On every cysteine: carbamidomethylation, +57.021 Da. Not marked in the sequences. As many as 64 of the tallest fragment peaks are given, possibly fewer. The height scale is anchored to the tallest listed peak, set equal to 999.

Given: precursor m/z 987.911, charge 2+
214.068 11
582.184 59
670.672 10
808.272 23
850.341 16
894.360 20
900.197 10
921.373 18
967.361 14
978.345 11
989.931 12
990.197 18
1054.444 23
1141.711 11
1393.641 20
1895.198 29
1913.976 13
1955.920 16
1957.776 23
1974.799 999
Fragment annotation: b5 582.184, b7 808.272, y8 850.341, b8 921.373, y10 1054.444, y13 1393.641, prec 1974.799
Matches: {"YN(+0.98)GMDPEIGFGSSNDDQK": 0.55}
Precursor neutral mass: 1973.807 Da

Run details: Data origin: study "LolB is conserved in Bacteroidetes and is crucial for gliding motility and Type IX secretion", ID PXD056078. Sampled organism(s): Flavobacterium johnsoniae. The protease here was trypsin. Data acquired on timsTOF Pro.